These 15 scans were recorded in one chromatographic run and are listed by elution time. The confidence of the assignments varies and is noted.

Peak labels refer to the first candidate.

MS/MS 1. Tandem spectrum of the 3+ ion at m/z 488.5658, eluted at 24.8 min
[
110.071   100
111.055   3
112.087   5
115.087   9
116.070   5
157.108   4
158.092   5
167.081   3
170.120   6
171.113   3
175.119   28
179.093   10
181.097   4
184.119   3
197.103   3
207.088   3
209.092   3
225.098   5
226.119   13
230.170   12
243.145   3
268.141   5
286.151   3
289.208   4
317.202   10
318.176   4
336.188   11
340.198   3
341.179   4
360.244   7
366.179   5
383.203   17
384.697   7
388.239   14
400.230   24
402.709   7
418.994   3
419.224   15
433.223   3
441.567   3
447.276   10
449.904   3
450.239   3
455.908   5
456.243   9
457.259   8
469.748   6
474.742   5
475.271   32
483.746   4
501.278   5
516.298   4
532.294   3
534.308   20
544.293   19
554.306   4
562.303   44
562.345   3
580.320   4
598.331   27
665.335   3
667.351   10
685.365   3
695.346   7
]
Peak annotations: 175.119 y_1, 400.230 y_3, 501.278 y_4, 598.331 y_5, 317.202 b_1, 388.239 b_2, 475.271 b_3, 562.303 b_4, 157.108 y_1-H2O, 158.092 y_1-NH3, 286.151 y_2-NH3, 383.203 y_3-NH3, 580.320 y_5-H2O, 667.351 y_6-H3PO4, 402.709 y_7-H3PO4²⁺, 457.259 b_3-H2O, 544.293 b_4-H2O, 341.179 b_5-H2O²⁺, 384.697 b_6-H3PO4²⁺, 433.223 b_7-H3PO4²⁺, 483.746 b_8-H3PO4²⁺, 289.208 a_1, 360.244 a_2, 447.276 a_3, 534.308 a_4, 455.908 precursor-H3PO4³⁺, 197.103 internal-SH-CO, 207.088 internal-SH-H2O, 225.098 internal-SH, 226.119 internal-PQ, 110.071 immonium H, 112.087 immonium R-NH3, 230.170 whole tag
Assignment: [+229.1629]-SASSHS[+79.9663]PTPQR (0.95)
Precursor error: -0.9 ppm
Bonds covered: 8 of 10
Taxon: Homo sapiens
Cleavage: one end was not made by the enzyme

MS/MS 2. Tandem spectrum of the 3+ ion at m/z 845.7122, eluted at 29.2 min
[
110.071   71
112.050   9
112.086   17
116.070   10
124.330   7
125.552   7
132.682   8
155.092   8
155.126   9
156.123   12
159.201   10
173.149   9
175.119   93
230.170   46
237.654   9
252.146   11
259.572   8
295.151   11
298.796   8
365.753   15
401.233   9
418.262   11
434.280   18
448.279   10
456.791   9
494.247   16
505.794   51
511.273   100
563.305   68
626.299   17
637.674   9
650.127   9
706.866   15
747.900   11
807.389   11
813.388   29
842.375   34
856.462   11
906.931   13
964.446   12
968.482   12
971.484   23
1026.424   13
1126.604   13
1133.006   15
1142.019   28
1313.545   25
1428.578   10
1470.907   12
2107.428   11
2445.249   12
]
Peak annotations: 175.119 y_1, 511.273 y_5, 626.299 y_6, 401.233 b_2, 448.279 b_4²⁺, 505.794 b_5²⁺, 563.305 b_6²⁺, 295.151 y_2-NH3, 494.247 y_5-NH3, 1026.424 y_10-H3PO4, 110.071 immonium H, 112.086 immonium R-NH3, 230.170 whole tag
Assignment: [+229.1629]-GNK[+229.1629]HDDGTQSDS[+79.9663]EN[+0.9840]AGAHR (0.90)
Precursor error: -1.6 ppm
Bonds covered: 7 of 18
Taxon: Homo sapiens

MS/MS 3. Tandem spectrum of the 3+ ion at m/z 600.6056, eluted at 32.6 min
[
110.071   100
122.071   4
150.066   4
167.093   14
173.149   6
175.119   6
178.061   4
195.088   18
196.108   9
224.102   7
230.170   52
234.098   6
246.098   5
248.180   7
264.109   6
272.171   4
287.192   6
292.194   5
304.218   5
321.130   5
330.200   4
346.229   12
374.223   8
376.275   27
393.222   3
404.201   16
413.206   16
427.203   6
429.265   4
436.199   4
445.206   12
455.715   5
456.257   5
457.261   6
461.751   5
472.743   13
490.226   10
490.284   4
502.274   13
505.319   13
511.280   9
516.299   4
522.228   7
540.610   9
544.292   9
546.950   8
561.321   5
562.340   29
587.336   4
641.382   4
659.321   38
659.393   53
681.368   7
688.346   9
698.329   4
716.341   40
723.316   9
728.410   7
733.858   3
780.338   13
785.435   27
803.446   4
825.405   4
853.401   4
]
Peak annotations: 376.275 y_1, 505.319 y_2, 562.340 y_3, 659.393 y_4, 330.200 y_4²⁺, 287.192 b_1, 374.223 b_2, 641.382 y_4-H2O, 728.410 y_5-H3PO4, 785.435 y_6-H3PO4, 393.222 y_6-H3PO4²⁺, 461.751 y_7-H3PO4²⁺, 457.261 b_3-CH4SO, 544.292 b_4-CH4SO, 346.229 a_2, 110.071 immonium H, 230.170 whole tag
Assignment: [+229.1629]-GSM[+15.9949]SNGHGS[+79.9663]PGEK[+229.1629] at M+1 (0.40); [+229.1629]-GSM[+15.9949]S[+79.9663]N[+0.9840]GHGSPGEK[+229.1629] (0.20)

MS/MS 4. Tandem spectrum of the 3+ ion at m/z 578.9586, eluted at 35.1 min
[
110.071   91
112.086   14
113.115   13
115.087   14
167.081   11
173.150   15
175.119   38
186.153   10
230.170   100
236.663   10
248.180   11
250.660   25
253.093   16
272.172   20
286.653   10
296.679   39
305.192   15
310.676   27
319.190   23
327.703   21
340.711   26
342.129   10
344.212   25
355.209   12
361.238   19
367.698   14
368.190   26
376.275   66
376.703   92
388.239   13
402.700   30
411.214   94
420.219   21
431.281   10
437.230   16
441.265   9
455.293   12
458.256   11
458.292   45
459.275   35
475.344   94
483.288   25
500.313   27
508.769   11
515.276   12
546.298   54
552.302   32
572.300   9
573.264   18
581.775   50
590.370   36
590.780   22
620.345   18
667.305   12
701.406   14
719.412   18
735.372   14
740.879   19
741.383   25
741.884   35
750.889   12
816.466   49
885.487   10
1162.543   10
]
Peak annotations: 376.275 y_1, 475.344 y_2, 590.370 y_3, 719.412 y_4, 816.466 y_5, 344.212 b_1, 500.313 b_2, 250.660 b_2²⁺, 319.190 b_3²⁺, 376.703 b_4²⁺, 701.406 y_4-H2O, 885.487 y_6-H3PO4, 483.288 b_2-NH3, 620.345 b_3-NH3, 310.676 b_3-NH3²⁺, 735.372 b_4-NH3, 367.698 b_4-H2O²⁺, 368.190 b_4-NH3²⁺, 411.214 b_5-H3PO4²⁺, 1162.543 b_8-H3PO4, 581.775 b_8-H3PO4²⁺, 546.298 precursor-H3PO4³⁺, 253.093 internal-HD, 342.129 internal-PED, 110.071 immonium H, 112.086 immonium R-NH3, 230.170 whole tag
Assignment: [+229.1629]-NRHDS[+79.9663]PEDVK[+229.1629] (0.99)
Precursor error: +2.1 ppm
Bonds covered: 9 of 9
Taxon: Homo sapiens
Cleavage: one end was not made by the enzyme

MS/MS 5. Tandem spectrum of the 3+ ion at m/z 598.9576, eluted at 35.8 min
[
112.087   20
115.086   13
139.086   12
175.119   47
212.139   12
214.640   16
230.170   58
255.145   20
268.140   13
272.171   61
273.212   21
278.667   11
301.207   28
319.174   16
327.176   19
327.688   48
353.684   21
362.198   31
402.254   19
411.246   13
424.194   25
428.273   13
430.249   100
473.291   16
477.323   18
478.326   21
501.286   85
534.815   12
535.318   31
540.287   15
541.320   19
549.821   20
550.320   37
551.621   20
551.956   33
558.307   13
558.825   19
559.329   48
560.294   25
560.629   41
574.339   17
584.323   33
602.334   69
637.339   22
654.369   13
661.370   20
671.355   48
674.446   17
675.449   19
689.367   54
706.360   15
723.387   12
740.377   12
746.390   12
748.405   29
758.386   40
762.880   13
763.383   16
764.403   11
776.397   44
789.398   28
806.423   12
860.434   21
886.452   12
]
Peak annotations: 175.119 y_1, 272.171 y_2, 428.273 y_3, 214.640 y_3²⁺, 654.369 y_5, 327.688 y_5²⁺, 301.207 b_1, 430.249 b_2, 501.286 b_3, 602.334 b_4, 689.367 b_5, 776.397 b_6, 255.145 y_2-NH3, 411.246 y_3-NH3, 540.287 y_4-NH3, 637.339 y_5-NH3, 319.174 y_5-NH3²⁺, 723.387 y_6-H3PO4, 362.198 y_6-H3PO4²⁺, 584.323 b_4-H2O, 671.355 b_5-H2O, 758.386 b_6-H2O, 273.212 a_1, 402.254 a_2, 473.291 a_3, 574.339 a_4, 661.370 a_5, 748.405 a_6, 112.087 immonium R-NH3, 230.170 whole tag
Assignment: [+229.1629]-AEATSSPTS[+79.9663]PERPR (0.98)
Precursor error: -0.1 ppm
Bonds covered: 10 of 13
Taxon: Homo sapiens
Cleavage: one end was not made by the enzyme

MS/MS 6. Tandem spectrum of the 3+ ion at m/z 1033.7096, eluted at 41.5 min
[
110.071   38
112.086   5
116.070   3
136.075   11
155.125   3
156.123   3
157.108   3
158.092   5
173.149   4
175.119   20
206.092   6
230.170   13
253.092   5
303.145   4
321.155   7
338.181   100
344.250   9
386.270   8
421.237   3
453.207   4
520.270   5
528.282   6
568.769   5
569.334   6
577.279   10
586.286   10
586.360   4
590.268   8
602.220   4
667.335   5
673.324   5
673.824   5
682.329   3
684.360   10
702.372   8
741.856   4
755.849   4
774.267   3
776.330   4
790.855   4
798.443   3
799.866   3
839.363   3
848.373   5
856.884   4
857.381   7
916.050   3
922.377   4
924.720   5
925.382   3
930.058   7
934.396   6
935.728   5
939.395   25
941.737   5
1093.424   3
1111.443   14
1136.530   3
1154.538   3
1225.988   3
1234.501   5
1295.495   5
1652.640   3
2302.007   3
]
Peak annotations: 175.119 y_1, 338.181 y_2, 453.207 y_3, 590.268 y_4, 776.330 y_6, 939.395 y_7, 1111.443 y_9, 386.270 b_1, 702.372 b_4, 157.108 y_1-H2O, 158.092 y_1-NH3, 321.155 y_2-NH3, 1093.424 y_9-H2O, 1295.495 y_11-H3PO4, 569.334 b_3-H2O, 684.360 b_4-H2O, 586.286 b_8-H3PO4²⁺, 253.092 internal-HD, 110.071 immonium H, 112.086 immonium R-NH3, 136.075 immonium Y, 230.170 whole tag
Assignment: [+229.1629]-RNSDRS[+79.9663]EDGY[+79.9663]HS[+79.9663]DGDYGEHDYR (0.65); [+229.1629]-RNS[+79.9663]DRSEDGY[+79.9663]HS[+79.9663]DGDYGEHDYR (0.25); [+229.1629]-RNS[+79.9663]DRS[+79.9663]EDGYHS[+79.9663]DGDYGEHDYR (0.05)
The fragments leave the site open.
Taxon: Homo sapiens

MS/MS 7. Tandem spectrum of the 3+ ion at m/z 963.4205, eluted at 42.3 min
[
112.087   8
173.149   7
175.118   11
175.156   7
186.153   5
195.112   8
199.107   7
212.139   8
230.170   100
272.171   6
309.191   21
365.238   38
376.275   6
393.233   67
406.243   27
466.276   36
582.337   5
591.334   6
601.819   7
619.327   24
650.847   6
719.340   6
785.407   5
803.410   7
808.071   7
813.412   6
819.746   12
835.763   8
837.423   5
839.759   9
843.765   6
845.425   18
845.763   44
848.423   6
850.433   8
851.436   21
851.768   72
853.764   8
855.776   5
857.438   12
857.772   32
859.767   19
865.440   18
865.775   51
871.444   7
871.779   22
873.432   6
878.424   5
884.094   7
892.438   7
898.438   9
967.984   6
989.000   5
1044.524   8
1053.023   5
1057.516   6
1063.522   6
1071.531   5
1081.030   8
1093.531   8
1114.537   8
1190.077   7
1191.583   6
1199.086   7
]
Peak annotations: 175.118 y_1, 272.171 y_2, 466.276 y_4, 393.233 b_1, 619.327 b_3, 845.425 b_5, 1044.524 y_9-H3PO4, 365.238 a_1, 591.334 a_3, 112.087 immonium R-NH3, 230.170 whole tag
Assignment: [+229.1629]-YPEPERPS[+79.9663]SRAS[+79.9663]HSS[+79.9663]ERPPPR (0.10); [+229.1629]-YPEPERPS[+79.9663]SRAS[+79.9663]HS[+79.9663]SERPPPR (0.10); [+229.1629]-YPEPERPSS[+79.9663]RAS[+79.9663]HSS[+79.9663]ERPPPR (0.10); [+229.1629]-YPEPERPSS[+79.9663]RAS[+79.9663]HS[+79.9663]SERPPPR (0.10)
The fragments leave the site open.

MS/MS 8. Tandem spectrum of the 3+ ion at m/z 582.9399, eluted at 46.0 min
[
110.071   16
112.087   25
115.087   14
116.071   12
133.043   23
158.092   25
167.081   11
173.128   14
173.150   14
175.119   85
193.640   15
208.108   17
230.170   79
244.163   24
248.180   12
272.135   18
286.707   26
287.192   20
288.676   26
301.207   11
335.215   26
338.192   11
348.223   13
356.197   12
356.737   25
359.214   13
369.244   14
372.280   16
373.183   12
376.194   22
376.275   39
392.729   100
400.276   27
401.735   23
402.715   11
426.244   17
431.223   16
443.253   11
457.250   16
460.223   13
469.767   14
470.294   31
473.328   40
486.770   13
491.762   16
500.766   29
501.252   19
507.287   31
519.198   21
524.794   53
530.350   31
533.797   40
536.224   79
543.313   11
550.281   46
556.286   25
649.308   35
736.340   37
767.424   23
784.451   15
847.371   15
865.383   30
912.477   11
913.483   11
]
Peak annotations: 175.119 y_1, 376.194 y_3, 536.224 y_4, 649.308 y_5, 736.340 y_6, 865.383 y_7, 193.640 b_1²⁺, 244.163 b_2²⁺, 158.092 y_1-NH3, 272.135 y_2-NH3, 519.198 y_4-NH3, 847.371 y_7-H2O, 470.294 b_2-NH3, 335.215 b_4-H3PO4²⁺, 784.451 b_5-H3PO4, 392.729 b_5-H3PO4²⁺, 457.250 b_6-H3PO4²⁺, 500.766 b_7-H3PO4²⁺, 550.281 precursor-H3PO4³⁺, 112.087 immonium R-NH3, 133.043 immonium C(cam), 230.170 whole tag
Assignment: [+229.1629]-RTLS[+79.9663]DESIC[+57.0215]SNR (0.98)
Precursor error: +0.5 ppm
Bonds covered: 8 of 11
Taxon: Homo sapiens
Cleavage: one end was not made by the enzyme

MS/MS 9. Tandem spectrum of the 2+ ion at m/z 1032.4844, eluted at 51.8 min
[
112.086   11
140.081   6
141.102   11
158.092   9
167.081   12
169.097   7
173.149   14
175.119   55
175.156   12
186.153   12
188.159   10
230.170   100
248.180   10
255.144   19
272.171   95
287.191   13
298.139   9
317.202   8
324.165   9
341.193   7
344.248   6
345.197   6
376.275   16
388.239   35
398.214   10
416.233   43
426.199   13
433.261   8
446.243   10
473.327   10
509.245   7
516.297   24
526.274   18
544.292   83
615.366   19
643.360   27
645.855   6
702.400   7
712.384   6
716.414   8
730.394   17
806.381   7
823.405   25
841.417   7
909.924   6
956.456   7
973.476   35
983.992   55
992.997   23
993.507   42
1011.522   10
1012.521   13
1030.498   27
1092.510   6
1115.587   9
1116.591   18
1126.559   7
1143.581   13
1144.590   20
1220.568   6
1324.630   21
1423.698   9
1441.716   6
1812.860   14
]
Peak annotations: 175.119 y_1, 272.171 y_2, 287.191 b_1, 416.233 b_2, 544.292 b_3, 643.360 b_4, 730.394 b_5, 158.092 y_1-NH3, 255.144 y_2-NH3, 341.193 y_3-H3PO4, 398.214 y_4-H3PO4, 823.405 y_8-H3PO4, 993.507 y_10-H3PO4, 712.384 b_5-H2O, 841.417 b_6-NH3, 388.239 a_2, 516.297 a_3, 615.366 a_4, 702.400 a_5, 141.102 internal-PA-CO, 169.097 internal-PA, 298.139 internal-PAE, 426.199 internal-PAEQ, 112.086 immonium R-NH3, 230.170 whole tag
Assignment: [+229.1629]-GEQVSQNGLPAEQGS[+79.9663]PR at M+1 (0.90)
Bonds covered: 7 of 16
Taxon: Homo sapiens

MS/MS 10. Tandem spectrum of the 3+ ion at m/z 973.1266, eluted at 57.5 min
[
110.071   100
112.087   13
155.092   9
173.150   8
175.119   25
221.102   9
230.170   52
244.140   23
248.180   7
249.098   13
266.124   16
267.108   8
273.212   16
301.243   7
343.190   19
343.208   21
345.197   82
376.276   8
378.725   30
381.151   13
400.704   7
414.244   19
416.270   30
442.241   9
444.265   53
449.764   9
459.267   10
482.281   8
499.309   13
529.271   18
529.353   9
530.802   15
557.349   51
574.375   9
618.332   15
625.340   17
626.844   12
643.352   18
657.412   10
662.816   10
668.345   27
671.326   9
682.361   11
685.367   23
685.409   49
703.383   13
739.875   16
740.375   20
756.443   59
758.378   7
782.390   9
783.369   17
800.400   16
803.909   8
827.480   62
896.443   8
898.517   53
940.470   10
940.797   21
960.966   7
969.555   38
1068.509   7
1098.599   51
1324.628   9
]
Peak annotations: 175.119 y_1, 345.197 b_1, 444.265 b_2, 557.349 b_3, 685.409 b_4, 756.443 b_5, 827.480 b_6, 898.517 b_7, 969.555 b_8, 1098.599 b_9, 618.332 b_10²⁺, 682.361 b_11²⁺, 739.875 b_12²⁺, 803.909 b_13²⁺, 896.443 b_15²⁺, 960.966 b_16²⁺, 244.140 y_2-H3PO4, 499.309 y_4-H3PO4, 685.367 y_6-H3PO4, 343.190 y_6-H3PO4²⁺, 800.400 y_7-H3PO4, 400.704 y_7-H3PO4²⁺, 671.326 y_12-H3PO4²⁺, 416.270 a_2, 529.353 a_3, 657.412 a_4, 940.470 precursor-H3PO4³⁺, 249.098 internal-EH-H2O, 266.124 internal-HQ, 267.108 internal-EH, 381.151 internal-HQD, 442.241 internal-GEVR, 110.071 immonium H, 112.087 immonium R-NH3, 230.170 whole tag, 740.375 b_12²⁺ M+1, 940.797 precursor-H3PO4³⁺ M+1
Assignment: [+229.1629]-DVLQAAAAEHQDQGQEVN[+0.9840]GEVRS[+79.9663]R (0.90)
Precursor error: +0.5 ppm
Bonds covered: 16 of 23
Taxon: Homo sapiens

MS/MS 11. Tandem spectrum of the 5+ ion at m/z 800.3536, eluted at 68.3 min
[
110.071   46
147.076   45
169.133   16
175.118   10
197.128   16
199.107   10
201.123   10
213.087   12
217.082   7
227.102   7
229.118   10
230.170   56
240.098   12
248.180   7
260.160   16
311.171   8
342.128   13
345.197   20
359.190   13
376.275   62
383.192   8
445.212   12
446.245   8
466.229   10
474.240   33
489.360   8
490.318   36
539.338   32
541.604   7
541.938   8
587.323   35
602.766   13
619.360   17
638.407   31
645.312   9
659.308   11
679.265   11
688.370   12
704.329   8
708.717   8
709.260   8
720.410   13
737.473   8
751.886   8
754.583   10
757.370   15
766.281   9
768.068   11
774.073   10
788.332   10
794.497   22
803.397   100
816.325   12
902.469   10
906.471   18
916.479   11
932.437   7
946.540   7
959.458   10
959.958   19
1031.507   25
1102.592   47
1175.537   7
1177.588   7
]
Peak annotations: 376.275 y_1, 490.318 y_2, 619.360 y_3, 720.410 y_4, 906.471 y_6, 1102.592 y_8, 959.458 y_15²⁺, 345.197 b_1, 474.240 b_2, 587.323 b_3, 688.370 b_4, 803.397 b_5, 916.479 b_6, 1031.507 b_7, 446.245 a_2, 169.133 internal-PV-CO, 197.128 internal-PV, 199.107 internal-PE-CO, 201.123 internal-VT, 217.082 internal-TD, 227.102 internal-PE, 229.118 internal-DL, 383.192 internal-PVAD, 679.265 internal-PEGEEH, 110.071 immonium H, 230.170 whole tag, 959.958 y_15²⁺ M+1
Assignment: [+229.1629]-DELTDLDQS[+79.9663]NVTEET[+79.9663]PEGEEHHPVADTENK[+229.1629] at M+1 (0.50); [+229.1629]-DELTDLDQSNVT[+79.9663]EET[+79.9663]PEGEEHHPVADTENK[+229.1629] at M+1 (0.20); [+229.1629]-DELTDLDQS[+79.9663]NVT[+79.9663]EETPEGEEHHPVADTENK[+229.1629] at M+1 (0.15)
The fragments leave the site open.
Taxon: Homo sapiens

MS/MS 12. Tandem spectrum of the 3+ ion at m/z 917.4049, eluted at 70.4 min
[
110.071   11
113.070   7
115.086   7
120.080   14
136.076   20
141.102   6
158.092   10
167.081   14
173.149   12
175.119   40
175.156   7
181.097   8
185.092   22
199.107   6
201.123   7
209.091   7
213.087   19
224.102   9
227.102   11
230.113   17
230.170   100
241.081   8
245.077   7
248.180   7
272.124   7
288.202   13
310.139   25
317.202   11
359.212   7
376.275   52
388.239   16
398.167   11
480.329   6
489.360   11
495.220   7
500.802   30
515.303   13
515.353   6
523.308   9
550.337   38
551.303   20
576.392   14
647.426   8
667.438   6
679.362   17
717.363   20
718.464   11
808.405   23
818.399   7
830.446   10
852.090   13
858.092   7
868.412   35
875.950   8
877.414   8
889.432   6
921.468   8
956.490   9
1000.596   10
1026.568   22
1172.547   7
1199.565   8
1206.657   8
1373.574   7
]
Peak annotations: 175.119 y_1, 1000.596 y_6, 500.802 y_6²⁺, 550.337 y_7²⁺, 317.202 b_1, 388.239 b_2, 551.303 b_3, 679.362 b_4, 808.405 b_5, 158.092 y_1-NH3, 515.353 y_2-NH3, 523.308 a_3, 136.076 immonium Y, 230.170 whole tag
Assignment: [+229.1629]-SAYQEY[+79.9663]DS[+79.9663]DSDVPEELK[+229.1629]R at M+1 (0.45); [+229.1629]-SAYQEYDS[+79.9663]DS[+79.9663]DVPEELK[+229.1629]R at M+1 (0.20); [+229.1629]-SAYQEY[+79.9663]DSDS[+79.9663]DVPEELK[+229.1629]R at M+1 (0.20)
The fragments leave the site open.
Taxon: Homo sapiens

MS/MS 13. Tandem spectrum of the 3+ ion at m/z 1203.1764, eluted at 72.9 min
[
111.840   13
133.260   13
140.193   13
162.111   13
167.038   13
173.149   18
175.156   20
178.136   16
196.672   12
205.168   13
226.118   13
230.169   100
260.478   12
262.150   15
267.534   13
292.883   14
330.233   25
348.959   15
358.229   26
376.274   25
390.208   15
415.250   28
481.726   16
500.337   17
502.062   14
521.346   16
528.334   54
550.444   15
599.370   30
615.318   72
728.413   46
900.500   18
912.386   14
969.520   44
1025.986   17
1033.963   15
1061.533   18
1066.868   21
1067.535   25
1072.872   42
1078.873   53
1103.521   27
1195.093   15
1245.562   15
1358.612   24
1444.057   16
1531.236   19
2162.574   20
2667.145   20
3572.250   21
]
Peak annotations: 262.150 y_2, 390.208 y_3, 615.318 y_5, 1103.521 y_9, 358.229 b_1, 415.250 b_2, 528.334 b_3, 599.370 b_4, 728.413 b_5, 900.500 b_7, 1358.612 y_12-H3PO4, 969.520 b_8-H3PO4, 330.233 a_1, 500.337 a_3, 230.169 whole tag
Assignment: [+229.1629]-QGLAETAS[+79.9663]PVAVS[+79.9663]LRS[+79.9663]DGS[+79.9663]ENLC[+57.0215]TPQQSR (0.70); [+229.1629]-QGLAETAS[+79.9663]PVAVS[+79.9663]LRS[+79.9663]DGSENLC[+57.0215]T[+79.9663]PQQSR (0.15)
The fragments leave the site open.
Taxon: Homo sapiens

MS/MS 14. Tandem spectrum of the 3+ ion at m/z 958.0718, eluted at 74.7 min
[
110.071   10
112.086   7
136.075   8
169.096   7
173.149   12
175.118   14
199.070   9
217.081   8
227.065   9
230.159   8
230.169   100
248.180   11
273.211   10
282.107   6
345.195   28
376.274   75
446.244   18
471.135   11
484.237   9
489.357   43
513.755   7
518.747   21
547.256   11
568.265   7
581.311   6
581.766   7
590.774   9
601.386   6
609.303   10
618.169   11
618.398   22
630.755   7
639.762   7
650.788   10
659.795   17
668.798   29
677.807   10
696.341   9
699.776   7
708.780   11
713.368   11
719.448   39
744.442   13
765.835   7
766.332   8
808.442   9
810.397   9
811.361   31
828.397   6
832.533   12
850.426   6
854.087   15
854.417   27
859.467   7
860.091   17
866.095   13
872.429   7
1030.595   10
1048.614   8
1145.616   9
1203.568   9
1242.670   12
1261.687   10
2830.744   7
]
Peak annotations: 376.274 y_1, 489.357 y_2, 618.398 y_3, 719.448 y_4, 832.533 y_5, 345.195 b_1, 446.244 b_2, 609.303 b_3, 696.341 b_4, 811.361 b_5, 484.237 b_6²⁺, 639.762 b_9²⁺, 1030.595 y_7-H3PO4, 1145.616 y_8-H3PO4, 1242.670 y_9-H3PO4, 518.747 b_7-H3PO4²⁺, 547.256 b_8-H3PO4²⁺, 590.774 b_9-H3PO4²⁺, 630.755 b_9-H2O²⁺, 581.311 a_3, 112.086 immonium R-NH3, 136.075 immonium Y, 230.169 whole tag
Assignment: [+229.1629]-DTYSDRS[+79.9663]GSSS[+79.9663]PDS[+79.9663]EITELK[+229.1629] (0.55); [+229.1629]-DTYSDRS[+79.9663]GSS[+79.9663]S[+79.9663]PDSEITELK[+229.1629] (0.25); [+229.1629]-DTYSDRS[+79.9663]GSS[+79.9663]SPDS[+79.9663]EITELK[+229.1629] (0.10)
The fragments leave the site open.
Taxon: Homo sapiens

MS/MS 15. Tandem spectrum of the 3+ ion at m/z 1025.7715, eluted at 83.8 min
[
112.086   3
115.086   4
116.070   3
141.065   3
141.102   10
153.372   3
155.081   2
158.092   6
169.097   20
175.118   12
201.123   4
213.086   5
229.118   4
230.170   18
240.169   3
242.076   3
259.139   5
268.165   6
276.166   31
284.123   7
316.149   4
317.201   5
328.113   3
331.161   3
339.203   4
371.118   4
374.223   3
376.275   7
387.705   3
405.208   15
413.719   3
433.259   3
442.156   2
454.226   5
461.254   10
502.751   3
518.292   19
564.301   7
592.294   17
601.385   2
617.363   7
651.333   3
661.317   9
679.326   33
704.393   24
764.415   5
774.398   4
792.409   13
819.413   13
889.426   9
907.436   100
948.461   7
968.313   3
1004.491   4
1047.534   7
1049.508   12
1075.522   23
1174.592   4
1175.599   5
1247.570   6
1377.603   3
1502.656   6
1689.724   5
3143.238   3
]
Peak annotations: 175.118 y_1, 276.166 y_2, 405.208 y_3, 518.292 y_4, 617.363 y_5, 704.393 y_6, 819.413 y_7, 948.461 y_8, 1049.508 y_9, 317.201 b_1, 374.223 b_2, 461.254 b_3, 592.294 b_4, 158.092 y_1-NH3, 259.139 y_2-NH3, 1247.570 y_11-H2O, 1377.603 y_12-NH3, 661.317 b_5-H3PO4, 774.398 b_6-H3PO4, 889.426 b_7-H3PO4, 433.259 a_3, 564.301 a_4, 112.086 immonium R-NH3, 230.170 whole tag
Assignment: [+229.1629]-SGSMS[+79.9663]LDP[+15.9949]AVADGS[+79.9663]ESETEDSVLETR at M+1 (0.99)
Bonds covered: 13 of 25
Taxon: Homo sapiens

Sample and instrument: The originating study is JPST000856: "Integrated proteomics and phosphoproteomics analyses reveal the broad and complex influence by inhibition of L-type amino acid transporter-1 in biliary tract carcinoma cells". The sample analysed here came from Homo sapiens. Sample conditions: strain: KKU-055; material: biliary tract cancer cells; extract: IMAC phosphopeptide enrichment. The digesting enzyme was trypsin. Acquisition instrument: Q Exactive.